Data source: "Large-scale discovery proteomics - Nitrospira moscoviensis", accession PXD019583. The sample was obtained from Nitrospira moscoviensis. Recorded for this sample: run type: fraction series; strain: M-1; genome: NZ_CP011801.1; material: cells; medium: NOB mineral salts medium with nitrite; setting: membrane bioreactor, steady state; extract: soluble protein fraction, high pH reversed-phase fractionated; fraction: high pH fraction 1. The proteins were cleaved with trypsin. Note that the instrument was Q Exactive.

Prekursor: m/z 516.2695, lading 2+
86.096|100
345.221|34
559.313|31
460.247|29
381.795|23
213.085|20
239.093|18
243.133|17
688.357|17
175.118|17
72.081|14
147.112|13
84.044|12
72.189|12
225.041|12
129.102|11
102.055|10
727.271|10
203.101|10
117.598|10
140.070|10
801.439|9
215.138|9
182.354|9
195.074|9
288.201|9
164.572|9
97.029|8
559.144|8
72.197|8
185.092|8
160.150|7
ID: ETLEVN[Deamidated]GLR - 99%
Modified residues: deamidation on N6; Elemental formula: C43H74N12O17; Cleavages seen: 7 of 8; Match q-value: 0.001; From protein: Beta-ketoacyl-[acyl-carrier-protein] synthase III (fabH, A0A0K2G811); Residues: 233-241; Observed mass: 1030.524 Da; Residues the ladder does not order: E1-T2
What each peak is: 72.081 (immonium V); 84.044 (immonium E-H2O); 86.096 (immonium L/I); 102.055 (a1+); 175.118 (y1+); 203.101 (a2+); 213.085 (b2-H2O+); 215.138 (int TL); 243.133 (int LE); 288.201 (y2+); 345.221 (y3+); 460.247 (y4+); 559.313 (y5+); 688.357 (y6+); 801.439 (y7+)